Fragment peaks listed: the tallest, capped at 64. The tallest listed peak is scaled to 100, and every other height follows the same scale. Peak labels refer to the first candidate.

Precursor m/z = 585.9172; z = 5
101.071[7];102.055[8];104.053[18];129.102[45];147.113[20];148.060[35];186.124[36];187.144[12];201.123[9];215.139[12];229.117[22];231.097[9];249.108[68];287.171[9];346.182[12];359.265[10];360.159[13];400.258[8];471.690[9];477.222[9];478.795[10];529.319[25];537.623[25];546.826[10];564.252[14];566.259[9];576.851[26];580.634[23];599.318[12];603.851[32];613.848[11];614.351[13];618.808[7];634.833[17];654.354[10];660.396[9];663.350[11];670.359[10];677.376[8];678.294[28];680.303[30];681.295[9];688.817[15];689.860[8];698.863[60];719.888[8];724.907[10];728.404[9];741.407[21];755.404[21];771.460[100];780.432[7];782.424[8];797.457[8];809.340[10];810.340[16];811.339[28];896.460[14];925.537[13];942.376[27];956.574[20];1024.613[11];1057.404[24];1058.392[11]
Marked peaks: y1 +K (147.113), y10++ (546.826), y11++ +N (603.851), y12++ +I (660.396), y13++ +E (724.907), y19+++ (677.376), b6 (654.354), b7 +Q (782.424), b8 +N (896.460), b12++ (618.808), y1-H2O (129.102), y14-NH3++ (780.432), imm(Q) (101.071), imm(E) (102.055)
Candidate: AVRPTEQNPEGGIQEINGPIHISNVKK
Chance of being right: 90%
Mass error: +1.0 ppm
Cleavages seen: 9 of 26
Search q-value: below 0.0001
Protein match: Large ribosomal subunit protein uL24 (rplX, B2UQM2)
Residues: 47-73
Species: Akkermansia muciniphila
Order not fixed by the main ion series: A1-E6, P9-G12, I13-Q14, G18-K26
Likely interfering peptide: LDMMNSMGNR (2+), giving b2 (229.117), y3 (346.182), b3 (360.159), y4 (477.222), y6 (678.294), y7 (809.340)

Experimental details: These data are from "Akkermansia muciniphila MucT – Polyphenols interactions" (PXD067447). Organism(s): Akkermansia muciniphila ATCC BAA-835. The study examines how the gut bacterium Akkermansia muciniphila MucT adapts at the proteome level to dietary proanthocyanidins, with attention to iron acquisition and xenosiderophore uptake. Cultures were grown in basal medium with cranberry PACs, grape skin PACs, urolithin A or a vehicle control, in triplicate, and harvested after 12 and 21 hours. Recorded for this sample: strain: MucT (ATCC BAA-835); material: cells; medium: basal medium; treatment: vehicle control; time: 12 h. The proteins had been digested by trypsin. Acquisition details: instrument Orbitrap Exploris 480, fragmentation HCD.